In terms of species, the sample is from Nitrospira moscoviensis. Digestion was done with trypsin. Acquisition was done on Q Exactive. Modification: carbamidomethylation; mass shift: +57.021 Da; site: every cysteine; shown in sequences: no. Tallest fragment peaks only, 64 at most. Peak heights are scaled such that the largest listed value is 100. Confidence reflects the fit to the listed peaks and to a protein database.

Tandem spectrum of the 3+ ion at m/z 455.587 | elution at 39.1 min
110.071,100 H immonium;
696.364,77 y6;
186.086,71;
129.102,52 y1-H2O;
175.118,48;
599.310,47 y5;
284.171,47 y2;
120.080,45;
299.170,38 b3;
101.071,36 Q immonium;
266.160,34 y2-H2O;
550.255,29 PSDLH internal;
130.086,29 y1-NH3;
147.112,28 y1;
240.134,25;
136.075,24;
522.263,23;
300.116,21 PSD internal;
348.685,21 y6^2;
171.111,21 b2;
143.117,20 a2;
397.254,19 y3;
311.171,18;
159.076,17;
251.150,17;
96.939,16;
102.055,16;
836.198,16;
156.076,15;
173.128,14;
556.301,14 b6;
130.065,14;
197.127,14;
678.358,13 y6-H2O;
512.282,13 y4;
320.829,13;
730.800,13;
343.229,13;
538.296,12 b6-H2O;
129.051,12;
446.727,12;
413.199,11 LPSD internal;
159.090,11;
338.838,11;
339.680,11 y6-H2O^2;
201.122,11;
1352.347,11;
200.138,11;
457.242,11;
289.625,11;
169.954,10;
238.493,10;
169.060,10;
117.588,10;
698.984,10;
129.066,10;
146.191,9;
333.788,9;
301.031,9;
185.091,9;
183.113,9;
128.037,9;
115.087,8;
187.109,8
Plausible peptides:
- IGQVSALPSDLHK, 0.99
Theoretical neutral mass: 1363.7460 Da
Explained intensity: 51%
Cleavages seen: 9 of 12
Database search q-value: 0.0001
Protein's organism: Nitrospira moscoviensis
Neutral mass: 1363.739 Da
Residues the ladder does not order: I1-G2, V4-A6